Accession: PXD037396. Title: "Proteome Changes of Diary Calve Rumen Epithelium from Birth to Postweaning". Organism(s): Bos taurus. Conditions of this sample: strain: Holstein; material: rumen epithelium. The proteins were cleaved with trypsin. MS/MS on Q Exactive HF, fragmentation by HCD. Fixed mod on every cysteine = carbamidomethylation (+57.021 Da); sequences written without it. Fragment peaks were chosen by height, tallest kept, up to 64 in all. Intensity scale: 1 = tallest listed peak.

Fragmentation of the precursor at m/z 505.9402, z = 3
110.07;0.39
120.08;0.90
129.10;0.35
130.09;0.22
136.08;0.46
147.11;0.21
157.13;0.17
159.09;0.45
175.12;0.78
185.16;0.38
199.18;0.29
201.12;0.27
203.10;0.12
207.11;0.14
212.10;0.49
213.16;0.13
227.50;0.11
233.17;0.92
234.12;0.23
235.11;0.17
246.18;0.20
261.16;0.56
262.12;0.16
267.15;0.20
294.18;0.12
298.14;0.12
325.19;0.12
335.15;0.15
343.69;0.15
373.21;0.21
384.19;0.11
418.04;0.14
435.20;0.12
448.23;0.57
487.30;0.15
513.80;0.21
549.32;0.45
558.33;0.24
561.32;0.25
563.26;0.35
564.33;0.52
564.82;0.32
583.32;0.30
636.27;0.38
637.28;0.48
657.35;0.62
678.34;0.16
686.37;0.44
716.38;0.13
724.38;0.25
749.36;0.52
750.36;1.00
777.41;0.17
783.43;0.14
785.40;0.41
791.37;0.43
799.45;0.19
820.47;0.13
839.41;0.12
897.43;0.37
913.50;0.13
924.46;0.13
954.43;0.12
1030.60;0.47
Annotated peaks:
| m/z | ion |
|---|---|
| 175.12 | y1 |
| 513.80 | y9++ |
| 564.33 | y10++ |
| 657.35 | y11++ |
| 203.10 | b2 |
| 120.08 | immonium F |
| 159.09 | immonium W |
Suggested sequence: TTWTASPFRPPVR
Match confidence: 90%
Mods: none; Chemical formula: C70H106N20O18; Precursor mass error: -0.4 ppm; Share of listed intensity explained: 18%; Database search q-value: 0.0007